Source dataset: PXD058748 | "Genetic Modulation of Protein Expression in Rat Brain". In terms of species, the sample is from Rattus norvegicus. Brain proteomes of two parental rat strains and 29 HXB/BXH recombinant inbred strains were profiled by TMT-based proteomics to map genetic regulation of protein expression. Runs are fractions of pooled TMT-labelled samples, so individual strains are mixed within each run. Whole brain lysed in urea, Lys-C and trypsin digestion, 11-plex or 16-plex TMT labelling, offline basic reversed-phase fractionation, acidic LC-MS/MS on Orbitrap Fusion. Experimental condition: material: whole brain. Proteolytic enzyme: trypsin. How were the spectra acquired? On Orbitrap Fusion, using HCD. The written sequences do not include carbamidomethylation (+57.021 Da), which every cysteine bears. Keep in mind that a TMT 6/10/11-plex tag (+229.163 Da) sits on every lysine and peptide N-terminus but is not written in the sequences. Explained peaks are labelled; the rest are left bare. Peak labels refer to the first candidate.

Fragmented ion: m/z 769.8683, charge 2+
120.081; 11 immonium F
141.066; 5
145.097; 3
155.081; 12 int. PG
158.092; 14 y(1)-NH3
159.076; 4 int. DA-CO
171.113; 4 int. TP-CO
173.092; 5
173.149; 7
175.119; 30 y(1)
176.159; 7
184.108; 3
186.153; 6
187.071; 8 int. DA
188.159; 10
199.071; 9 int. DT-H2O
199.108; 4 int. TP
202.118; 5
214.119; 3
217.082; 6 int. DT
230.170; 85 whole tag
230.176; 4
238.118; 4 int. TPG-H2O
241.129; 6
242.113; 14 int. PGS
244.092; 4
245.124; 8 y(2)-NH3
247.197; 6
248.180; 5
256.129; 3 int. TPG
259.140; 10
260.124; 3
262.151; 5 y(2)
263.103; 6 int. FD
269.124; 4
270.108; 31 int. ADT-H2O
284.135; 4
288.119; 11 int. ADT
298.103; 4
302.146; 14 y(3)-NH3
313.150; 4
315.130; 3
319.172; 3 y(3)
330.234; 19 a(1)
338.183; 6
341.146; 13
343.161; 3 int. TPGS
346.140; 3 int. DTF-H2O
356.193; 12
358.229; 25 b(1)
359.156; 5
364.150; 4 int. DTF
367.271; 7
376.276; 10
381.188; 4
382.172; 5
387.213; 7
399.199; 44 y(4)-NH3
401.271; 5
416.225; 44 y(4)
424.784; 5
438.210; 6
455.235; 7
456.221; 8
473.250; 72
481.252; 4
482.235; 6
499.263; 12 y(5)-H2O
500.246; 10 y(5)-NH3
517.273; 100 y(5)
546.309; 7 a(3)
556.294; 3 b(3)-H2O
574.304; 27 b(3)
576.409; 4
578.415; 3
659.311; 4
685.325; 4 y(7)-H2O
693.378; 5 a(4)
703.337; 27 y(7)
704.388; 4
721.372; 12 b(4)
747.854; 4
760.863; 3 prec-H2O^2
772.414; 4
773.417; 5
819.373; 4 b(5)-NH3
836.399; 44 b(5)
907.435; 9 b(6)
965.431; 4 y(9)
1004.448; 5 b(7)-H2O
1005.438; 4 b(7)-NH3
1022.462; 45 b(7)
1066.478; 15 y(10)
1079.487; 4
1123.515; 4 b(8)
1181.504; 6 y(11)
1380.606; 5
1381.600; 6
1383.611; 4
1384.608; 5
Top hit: QDTFDADTPGSR (0.99)
Modifications: only the fixed ones
Formula: C61[13C]4H100N17[15N]O25
Precursor error: +0.6 ppm
Explained intensity: 69%
Protein: Voltage-dependent L-type calcium channel subunit beta-1 (Cacnb1, P54283)
Organism: Rattus norvegicus
Observed mass: 1537.722 Da
Residues whose order the peaks leave open: none